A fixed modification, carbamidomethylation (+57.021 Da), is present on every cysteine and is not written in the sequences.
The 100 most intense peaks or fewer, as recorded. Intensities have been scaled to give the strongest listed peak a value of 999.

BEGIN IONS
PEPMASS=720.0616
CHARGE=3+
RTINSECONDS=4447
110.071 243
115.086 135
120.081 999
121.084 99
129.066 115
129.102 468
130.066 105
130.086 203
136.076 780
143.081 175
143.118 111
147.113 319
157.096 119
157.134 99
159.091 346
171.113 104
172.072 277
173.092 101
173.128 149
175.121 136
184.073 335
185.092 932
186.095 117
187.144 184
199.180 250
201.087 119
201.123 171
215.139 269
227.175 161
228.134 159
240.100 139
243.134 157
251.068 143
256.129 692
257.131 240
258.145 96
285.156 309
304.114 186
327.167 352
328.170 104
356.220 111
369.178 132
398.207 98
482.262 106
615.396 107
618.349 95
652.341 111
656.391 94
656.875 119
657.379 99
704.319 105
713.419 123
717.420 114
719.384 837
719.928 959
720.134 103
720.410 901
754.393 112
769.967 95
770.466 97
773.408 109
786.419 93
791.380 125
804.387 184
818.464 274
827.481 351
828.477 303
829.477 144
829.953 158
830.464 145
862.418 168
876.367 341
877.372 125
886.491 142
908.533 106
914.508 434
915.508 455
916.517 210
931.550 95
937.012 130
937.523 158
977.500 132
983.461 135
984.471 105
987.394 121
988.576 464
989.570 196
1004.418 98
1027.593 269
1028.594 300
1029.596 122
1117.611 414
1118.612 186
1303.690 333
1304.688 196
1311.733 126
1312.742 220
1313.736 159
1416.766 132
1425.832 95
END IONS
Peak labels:
147.113: y1 +K
618.349: y5
717.420: y6 +V
818.464: y7 +T
931.550: y8 +L
988.576: y9 +G
1117.611: y10 +E
1303.690: y11 +W
652.341: y11²⁺
1416.766: y12 +L
773.408: y13²⁺ +E
829.953: y14²⁺ +I
886.491: y15²⁺ +L
937.012: y16²⁺ +T
172.072: b2 +NG
285.156: b3 +L
129.102: y1-H2O
130.086: y1-NH3
914.508: y8-NH3
369.178: b4-NH3
482.262: b5-NH3
356.220: internal LIE
159.091: W immonium
915.508: y8-NH3 iso1
916.517: y8-NH3 iso2
1118.612: y10 iso1
1304.688: y11 iso1
Ranking:
* NGLTLIELWEGLTVDDIKK as its M+1 isotope [probable]
Mods: none
Chemical formula: C98H161N23O31
Monoisotopic mass: 2156.1729 Da
Backbone bonds with an ion: 14 of 18
Residues the ladder does not order: N1-G2, D15-K18

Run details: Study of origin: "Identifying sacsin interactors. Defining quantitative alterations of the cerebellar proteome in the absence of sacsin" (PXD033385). Species listed for the study: Homo sapiens and Mus musculus. The sample: strain: C57BL/6; material: cerebellum; genotype: wild type; extract: whole tissue lysate (8 M urea); method: Orbitrap Exploris 480. Cleavage enzyme: trypsin. Fragmentation method: HCD.